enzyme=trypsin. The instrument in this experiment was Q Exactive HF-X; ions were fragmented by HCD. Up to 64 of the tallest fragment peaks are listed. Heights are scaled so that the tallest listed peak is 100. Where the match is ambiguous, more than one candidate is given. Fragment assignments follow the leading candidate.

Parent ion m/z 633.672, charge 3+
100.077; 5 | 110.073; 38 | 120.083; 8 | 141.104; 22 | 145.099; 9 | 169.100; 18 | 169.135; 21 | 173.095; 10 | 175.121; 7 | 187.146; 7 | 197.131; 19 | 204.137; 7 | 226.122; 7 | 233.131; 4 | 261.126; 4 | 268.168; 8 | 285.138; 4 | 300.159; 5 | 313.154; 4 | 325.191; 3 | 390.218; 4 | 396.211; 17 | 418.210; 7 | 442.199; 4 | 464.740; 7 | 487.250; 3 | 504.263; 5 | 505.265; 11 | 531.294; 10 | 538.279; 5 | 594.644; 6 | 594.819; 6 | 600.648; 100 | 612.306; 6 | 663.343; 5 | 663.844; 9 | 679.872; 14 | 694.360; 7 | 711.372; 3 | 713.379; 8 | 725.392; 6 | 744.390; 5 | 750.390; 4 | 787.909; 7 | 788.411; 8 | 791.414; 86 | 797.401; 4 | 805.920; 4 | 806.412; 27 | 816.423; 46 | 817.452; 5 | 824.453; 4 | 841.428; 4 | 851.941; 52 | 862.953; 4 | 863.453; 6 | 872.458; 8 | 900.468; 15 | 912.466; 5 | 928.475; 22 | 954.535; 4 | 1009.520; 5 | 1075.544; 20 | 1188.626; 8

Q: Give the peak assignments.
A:
  175.121 y1+
  418.210 y4+
  531.294 y5+
  694.360 y6+
  791.414 y7+
  396.211 y7++
  928.475 y8+
  464.740 y8++
  1075.544 y9+
  538.279 y9++
  1188.626 y10+
  594.819 y10++
  679.872 y12++
  744.390 y13++
  787.909 y14++
  816.423 y15++
  851.941 y16++
  900.468 y17++
  600.648 y17+++
  197.131 b2+
  268.168 b3+
  325.191 b4+
  711.372 b8+
  824.453 b9+
  862.953 b17++
  169.135 a2+
  141.104 int(PA-CO)
  169.100 int(PA)
  226.122 int(PAG)
  233.131 int(PY-CO)
  261.126 int(PY)
  285.138 int(FH)
  300.159 int(EGL)
  313.154 int(PAGS)
  442.199 int(PAGSE)
  110.073 imm. H
  120.083 imm. F
  788.411 y14++ 13C
  863.453 b17++ 13C

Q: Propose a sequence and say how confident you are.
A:
#1 VPAGSEGLIFHPYLGGER | 0.99